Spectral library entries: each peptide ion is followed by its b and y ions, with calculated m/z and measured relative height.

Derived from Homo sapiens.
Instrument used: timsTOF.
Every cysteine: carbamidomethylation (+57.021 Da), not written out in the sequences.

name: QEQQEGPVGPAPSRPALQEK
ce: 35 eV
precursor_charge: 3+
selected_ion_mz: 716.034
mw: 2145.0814
m/e;Height %;ion
343.198;72;y6^2
513.291;34;y9^2
514.226;39;b4
597.336;36;y11^2
625.846;100;y12^2
685.388;61;y6
700.290;38;b6
723.907;43;y14^2
752.418;66;y15^2
816.939;61;y16^2
880.968;47;y17^2
944.997;29;y18^2
1193.664;59;y11

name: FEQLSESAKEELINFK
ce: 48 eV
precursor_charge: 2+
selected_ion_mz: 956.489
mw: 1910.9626
m/e;Height %;ion
277.118;100;b2
294.181;64;y2
405.177;92;b3
408.224;92;y3
518.261;17;b4
521.308;42;y4
605.293;50;b5
634.392;83;y5
821.368;85;b7
892.477;17;y7
1020.572;18;y8
1091.609;46;y9
1149.542;42;b10
1178.642;58;y10
1307.684;31;y11
1391.669;36;b12
1394.716;25;y12
1507.800;12;y13

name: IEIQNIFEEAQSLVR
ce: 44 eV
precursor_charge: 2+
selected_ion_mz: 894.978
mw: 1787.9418
m/e;Height %;ion
243.134;67;b2
356.218;7;b3
474.303;53;y4
484.277;48;b4
598.320;100;b5
602.362;58;y5
673.399;28;y6
711.404;20;b6
802.442;39;y7
931.484;71;y8
987.515;27;b8
1078.553;31;y9
1116.557;39;b9
1187.594;27;b10
1191.637;14;y10
1305.680;20;y11

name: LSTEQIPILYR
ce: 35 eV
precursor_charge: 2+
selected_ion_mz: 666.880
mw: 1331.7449
m/e;Height %;ion
338.182;21;y2
431.214;21;b4
451.266;12;y3
559.272;13;b5
564.350;14;y4
661.403;100;y5
672.356;12;b6
769.409;2;b7
774.487;29;y6
902.546;39;y7
995.577;10;b9
1031.588;21;y8
1132.636;14;y9
1219.668;3;y10

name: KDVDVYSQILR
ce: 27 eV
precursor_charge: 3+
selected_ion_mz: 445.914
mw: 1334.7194
m/e;Height %;ion
288.203;54;y2
343.198;26;b3
401.287;53;y3
458.225;77;b4
529.346;66;y4
557.293;75;b5
616.378;100;y5
720.356;31;b6
779.441;19;y6
807.388;20;b7

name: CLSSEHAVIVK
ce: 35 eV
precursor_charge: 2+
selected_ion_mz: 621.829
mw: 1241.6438
m/e;Height %;ion
359.265;100;y3
361.154;66;b3
458.334;75;y4
529.371;51;y5
666.430;84;y6
714.288;98;b6
785.325;80;b7
795.472;88;y7
884.393;65;b8
969.536;67;y9
997.477;50;b9
1082.620;91;y10

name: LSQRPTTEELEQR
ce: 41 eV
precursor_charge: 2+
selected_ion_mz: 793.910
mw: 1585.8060
m/e;Height %;ion
303.178;74;y2
545.304;73;y4
1005.485;69;y8
1042.516;30;b9
1102.537;100;y9
1155.600;40;b10

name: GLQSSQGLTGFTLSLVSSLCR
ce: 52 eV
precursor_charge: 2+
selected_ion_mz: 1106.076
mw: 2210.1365
m/e;Height %;ion
535.266;100;y4
601.294;68;b6
622.298;26;y5
658.315;80;b7
721.366;47;y6
834.450;37;y7
872.447;27;b9
921.482;23;y8
1034.566;36;y9
1490.785;27;b15

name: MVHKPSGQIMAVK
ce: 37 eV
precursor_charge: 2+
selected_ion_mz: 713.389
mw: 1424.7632
m/e;Height %;ion
246.181;68;y2
317.218;77;y3
368.175;87;b3
448.259;54;y4
496.270;100;b4
561.343;53;y5
737.376;53;b7
746.423;40;y7
930.508;56;y9
978.519;25;b9
1058.603;39;y10
1195.662;16;y11

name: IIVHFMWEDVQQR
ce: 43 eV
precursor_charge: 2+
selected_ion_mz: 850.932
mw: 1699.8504
m/e;Height %;ion
303.178;83;y2
431.236;45;y3
463.303;83;b4
530.305;27;y4
610.371;77;b5
645.331;36;y5
741.412;59;b6
774.374;66;y6
927.491;43;b7
960.453;36;y7
1056.534;72;b8
1091.494;27;y8
1238.562;100;y9
1375.621;41;y10

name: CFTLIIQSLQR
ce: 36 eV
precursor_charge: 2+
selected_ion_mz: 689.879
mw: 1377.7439
m/e;Height %;ion
308.106;62;b2
409.154;67;b3
503.294;41;y4
522.238;50;b4
631.352;66;y5
635.322;41;b5
744.436;56;y6
748.406;52;b6
857.520;100;y7
970.604;77;y8
1071.652;33;y9

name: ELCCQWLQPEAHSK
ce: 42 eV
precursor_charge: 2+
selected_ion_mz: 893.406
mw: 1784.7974
m/e;Height %;ion
371.204;47;y3
442.241;76;y4
668.336;100;y6
796.395;49;y7
877.333;42;b6
909.479;61;y8
990.417;19;b7